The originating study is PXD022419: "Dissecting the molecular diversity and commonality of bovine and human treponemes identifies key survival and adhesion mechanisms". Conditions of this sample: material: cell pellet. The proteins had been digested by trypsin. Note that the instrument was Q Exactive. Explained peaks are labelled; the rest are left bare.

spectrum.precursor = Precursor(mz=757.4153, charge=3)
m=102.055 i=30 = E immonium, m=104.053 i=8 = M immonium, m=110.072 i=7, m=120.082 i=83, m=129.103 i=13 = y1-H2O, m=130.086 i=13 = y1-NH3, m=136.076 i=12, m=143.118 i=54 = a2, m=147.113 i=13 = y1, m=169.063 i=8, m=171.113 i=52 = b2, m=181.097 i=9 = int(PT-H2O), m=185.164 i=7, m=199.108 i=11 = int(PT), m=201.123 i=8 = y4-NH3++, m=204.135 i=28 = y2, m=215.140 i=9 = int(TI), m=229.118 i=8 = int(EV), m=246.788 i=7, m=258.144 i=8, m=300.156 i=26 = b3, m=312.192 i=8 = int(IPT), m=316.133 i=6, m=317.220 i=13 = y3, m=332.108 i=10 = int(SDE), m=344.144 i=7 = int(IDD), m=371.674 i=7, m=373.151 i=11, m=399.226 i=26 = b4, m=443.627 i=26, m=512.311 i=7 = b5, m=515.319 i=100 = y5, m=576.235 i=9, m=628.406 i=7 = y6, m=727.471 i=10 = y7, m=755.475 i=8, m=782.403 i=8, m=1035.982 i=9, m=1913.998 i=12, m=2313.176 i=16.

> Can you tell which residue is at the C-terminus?
K, lysine.

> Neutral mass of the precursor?
2269.224 Da, from (m/z − 1.00728) × 3.

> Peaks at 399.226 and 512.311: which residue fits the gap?
That is a gap of 113.085, so it matches leucine or isoleucine (L/I) (residue mass 113.084).

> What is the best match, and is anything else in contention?
GLEVLIMSDEIDDIVIPTIGK
Assignment confidence: almost certain
Lower-ranked matches: n/a

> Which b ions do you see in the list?
b2, b3, b4 and b5.

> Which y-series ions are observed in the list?
y1, y2, y3, y5, y6 and y7.